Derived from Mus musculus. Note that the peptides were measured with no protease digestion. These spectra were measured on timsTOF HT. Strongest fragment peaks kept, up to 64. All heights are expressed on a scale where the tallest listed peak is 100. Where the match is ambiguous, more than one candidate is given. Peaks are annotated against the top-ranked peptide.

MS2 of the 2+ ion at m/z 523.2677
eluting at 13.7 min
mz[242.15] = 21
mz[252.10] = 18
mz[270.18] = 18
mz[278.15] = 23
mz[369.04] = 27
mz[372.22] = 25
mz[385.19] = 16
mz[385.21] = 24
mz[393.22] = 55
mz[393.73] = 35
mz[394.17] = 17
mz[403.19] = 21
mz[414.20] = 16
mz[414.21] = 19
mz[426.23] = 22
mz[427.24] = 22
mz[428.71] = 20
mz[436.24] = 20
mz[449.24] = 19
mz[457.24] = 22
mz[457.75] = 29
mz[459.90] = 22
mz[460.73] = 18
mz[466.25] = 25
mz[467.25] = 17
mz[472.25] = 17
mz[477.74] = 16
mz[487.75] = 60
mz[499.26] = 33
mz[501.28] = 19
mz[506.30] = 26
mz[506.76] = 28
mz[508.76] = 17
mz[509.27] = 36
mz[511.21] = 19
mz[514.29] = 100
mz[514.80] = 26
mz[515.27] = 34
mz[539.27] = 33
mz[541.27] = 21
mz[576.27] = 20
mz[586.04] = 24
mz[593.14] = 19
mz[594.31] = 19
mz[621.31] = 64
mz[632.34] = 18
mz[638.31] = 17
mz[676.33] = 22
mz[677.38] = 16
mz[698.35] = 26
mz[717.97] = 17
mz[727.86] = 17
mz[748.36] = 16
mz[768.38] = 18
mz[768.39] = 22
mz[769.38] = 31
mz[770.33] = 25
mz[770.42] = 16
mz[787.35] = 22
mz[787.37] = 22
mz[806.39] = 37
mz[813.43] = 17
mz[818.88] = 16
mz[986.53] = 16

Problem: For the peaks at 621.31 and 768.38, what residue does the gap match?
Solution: Gap: 147.07 | Match: phenylalanine (F) | Residue mass: 147.07

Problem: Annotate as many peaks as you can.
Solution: 242.15 -> b3; 278.15 -> y2; 487.75 -> y8^2; 539.27 -> y4; 621.31 -> b6; 676.33 -> y5; 768.38 -> b7; 787.35 -> y6-NH3

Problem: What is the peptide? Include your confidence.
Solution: AGIQHNFKM
Probability correct: 99%

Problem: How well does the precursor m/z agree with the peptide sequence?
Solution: Calculated m/z 523.2660 implies an error of +3.2 ppm.

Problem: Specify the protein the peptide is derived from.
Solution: 5'-nucleotidase domain-containing protein 1 (Nt5dc1, Q8C5P5), residues 174 to 182.

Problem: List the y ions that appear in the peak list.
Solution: y2, y4, y5 and y8.